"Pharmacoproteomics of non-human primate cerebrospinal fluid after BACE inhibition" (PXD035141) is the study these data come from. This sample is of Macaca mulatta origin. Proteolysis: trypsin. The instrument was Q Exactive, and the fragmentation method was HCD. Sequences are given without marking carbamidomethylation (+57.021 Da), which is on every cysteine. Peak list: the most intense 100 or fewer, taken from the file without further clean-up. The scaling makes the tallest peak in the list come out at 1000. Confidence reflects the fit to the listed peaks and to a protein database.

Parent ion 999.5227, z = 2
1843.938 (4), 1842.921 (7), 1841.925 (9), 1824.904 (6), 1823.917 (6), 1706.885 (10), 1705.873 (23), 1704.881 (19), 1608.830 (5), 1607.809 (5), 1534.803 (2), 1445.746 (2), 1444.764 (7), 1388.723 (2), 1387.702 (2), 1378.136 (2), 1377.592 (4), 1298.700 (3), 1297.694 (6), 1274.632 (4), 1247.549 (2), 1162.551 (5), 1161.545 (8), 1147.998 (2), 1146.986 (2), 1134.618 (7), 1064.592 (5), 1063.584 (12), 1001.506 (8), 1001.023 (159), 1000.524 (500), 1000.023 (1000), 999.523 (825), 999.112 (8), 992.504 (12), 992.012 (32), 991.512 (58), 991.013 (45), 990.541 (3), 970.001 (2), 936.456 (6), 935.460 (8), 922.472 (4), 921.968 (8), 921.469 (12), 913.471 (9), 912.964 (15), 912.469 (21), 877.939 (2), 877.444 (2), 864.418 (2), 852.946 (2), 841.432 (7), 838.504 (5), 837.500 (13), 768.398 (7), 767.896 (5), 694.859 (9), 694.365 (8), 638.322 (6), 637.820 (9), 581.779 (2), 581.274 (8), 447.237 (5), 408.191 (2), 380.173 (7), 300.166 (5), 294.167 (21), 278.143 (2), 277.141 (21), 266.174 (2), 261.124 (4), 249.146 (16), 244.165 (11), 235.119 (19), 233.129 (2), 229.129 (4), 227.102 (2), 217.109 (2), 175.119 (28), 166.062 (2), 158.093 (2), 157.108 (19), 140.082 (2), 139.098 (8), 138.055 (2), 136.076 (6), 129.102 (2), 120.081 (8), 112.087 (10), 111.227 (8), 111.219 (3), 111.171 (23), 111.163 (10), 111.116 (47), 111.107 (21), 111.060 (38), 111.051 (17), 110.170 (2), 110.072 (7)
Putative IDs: {"RHPYFYAPELLFFAAR": "confident"}
Modifications: none
Molecular formula: C99H136N24O21
Precursor mass error: -0.2 ppm
Bond coverage: 13 of 15
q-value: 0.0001
Neutral mass: 1997.031 Da
Fragment matches: imm(H) 110.072; imm(R-NH3) 112.087; imm(F) 120.081; imm(Y) 136.076; y1-H2O 157.108; y1-NH3 158.093; y1 175.119; internal PE 227.102; y2-NH3 229.129; internal PY-CO 233.129; internal HP 235.119; internal PY 261.124; a2 266.174; b2-NH3 277.141; b2-NH3 isotope 278.143; b2 294.167; y3-NH3 300.166; internal PYF 408.191; y4-NH3 447.237; b9 2+ 581.274; b9 2+ isotope 581.779; b10 2+ 637.820; b10 2+ isotope 638.322; b11 2+ 694.365; b12 2+ 767.896; b12 2+ isotope 768.398; y7 837.500; y7 isotope 838.504; b13 2+ 841.432; y14 2+ 852.946; b6 864.418; b15 2+ 912.469; b15 2+ isotope 912.964; b15 2+ 2nd isotope 913.471; y15 2+ 921.469; y15 2+ isotope 921.968; y15 2+ 2nd isotope 922.472; b7 935.460; b7 isotope 936.456; p-NH3 2+ 991.013; p-NH3 2+ isotope 991.512; p-NH3 2+ 2nd isotope 992.012; p 2+ 999.523; p 2+ isotope 1000.023; p 2+ 2nd isotope 1000.524; p 2+ 3rd isotope 1001.023; y9 1063.584; y9 isotope 1064.592; y10 1134.618; b9 1161.545; b9 isotope 1162.551; b10 1274.632; y11 1297.694; y11 isotope 1298.700; b11 1387.702; y12 1444.764; b12 1534.803; y13 1607.809; y14 1704.881; y14 isotope 1705.873; y14 2nd isotope 1706.885; b15 1823.917; y15 1841.925; y15 isotope 1842.921; y15 2nd isotope 1843.938